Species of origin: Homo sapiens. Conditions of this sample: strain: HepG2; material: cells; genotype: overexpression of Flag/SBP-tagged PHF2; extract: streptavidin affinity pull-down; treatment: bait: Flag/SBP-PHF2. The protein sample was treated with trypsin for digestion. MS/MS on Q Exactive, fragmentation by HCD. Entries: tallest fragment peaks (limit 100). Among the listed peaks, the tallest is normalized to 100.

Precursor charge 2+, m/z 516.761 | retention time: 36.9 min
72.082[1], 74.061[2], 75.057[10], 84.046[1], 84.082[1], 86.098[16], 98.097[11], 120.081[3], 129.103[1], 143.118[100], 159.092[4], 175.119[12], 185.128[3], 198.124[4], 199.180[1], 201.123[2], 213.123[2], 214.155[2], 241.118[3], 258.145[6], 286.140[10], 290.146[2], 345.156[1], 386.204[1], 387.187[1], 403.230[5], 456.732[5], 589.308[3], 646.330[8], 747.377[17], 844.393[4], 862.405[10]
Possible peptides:
#1 [Carbamidomethyl]-IDTGWLDR	very likely, 90%
Modified residues: carbamidomethylation on the N-terminus
Formula: C45H69N13O15
Calculated monoisotopic mass: 1031.5036 Da
Matched intensity: 79%
Bonds covered: 7 of 7
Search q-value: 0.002
Protein match: Acetyl-CoA carboxylase 1 (ACACA, Q13085)
Position in protein: 608-615
Neutral mass: 1031.507 Da
Ion assignments: 86.10: L/I immonium, 143.12: a1, 159.09: W immonium, 175.12: y1, 258.15: a2, 286.14: b2, 290.15: y2, 345.16: internal TGW, 386.20: y3-NH3, 387.19: b3, 403.23: y3, 589.31: y4, 646.33: y5, 747.38: y6, 844.39: y7-H2O, 862.41: y7